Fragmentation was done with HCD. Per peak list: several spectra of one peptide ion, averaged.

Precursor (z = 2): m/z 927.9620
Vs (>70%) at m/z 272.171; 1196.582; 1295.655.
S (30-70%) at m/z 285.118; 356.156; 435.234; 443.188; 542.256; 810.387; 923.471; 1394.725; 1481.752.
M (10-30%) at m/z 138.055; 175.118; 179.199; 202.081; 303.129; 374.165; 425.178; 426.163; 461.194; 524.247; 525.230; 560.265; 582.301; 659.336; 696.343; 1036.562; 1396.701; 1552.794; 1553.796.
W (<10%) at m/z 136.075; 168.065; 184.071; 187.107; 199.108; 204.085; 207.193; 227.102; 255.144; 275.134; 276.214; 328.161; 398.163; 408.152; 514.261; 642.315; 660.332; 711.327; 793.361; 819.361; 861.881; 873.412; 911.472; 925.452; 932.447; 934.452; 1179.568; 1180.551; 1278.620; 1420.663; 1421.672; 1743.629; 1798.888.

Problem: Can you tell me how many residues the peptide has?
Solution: The peptide is 16 residues long.

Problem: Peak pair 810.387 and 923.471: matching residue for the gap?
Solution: A residue mass of 113.084, that of leucine or isoleucine (L/I), matches the observed gap of 113.084.

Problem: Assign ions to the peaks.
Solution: 136.075 [immonium Y]; 175.118 [y1]; 184.071 [b2-H2O]; 187.107 [internal SV]; 202.081 [b2]; 255.144 [y2-NH3]; 272.171 [y2]; 275.134 [a3]; 285.118 [b3-H2O]; 303.129 [b3]; 356.156 [b4-H2O]; 374.165 [b4]; 425.178 [internal NFY]; 435.234 [y3]; 443.188 [b5-H2O]; 461.194 [b5]; 542.256 [b6-H2O]; 560.265 [b6]; 582.301 [y4]; 659.336 [b7]; 660.332 [b7 M+1]; 696.343 [y5]; 793.361 [y6-NH3]; 810.387 [y6]; 819.361 [b8]; 923.471 [y7]; 932.447 [b9]; 1036.562 [y8]; 1179.568 [y9-NH3]; 1196.582 [y9]; 1278.620 [y10-NH3]; 1295.655 [y10]; 1394.725 [y11]; 1481.752 [y12]; 1552.794 [y13]; 1553.796 [y13 M+1]

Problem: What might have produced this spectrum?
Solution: {"S(cam)GTASVVC(cam)LLNNFYPR": 0.99}

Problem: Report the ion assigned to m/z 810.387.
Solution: The annotation at m/z 810.387 is y6, which stands for the last 6 residues (NNFYPR), charge 1+.

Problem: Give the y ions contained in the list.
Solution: y1, y2, y3, y4, y5, y6, y7, y8, y9, y10, y11, y12 and y13.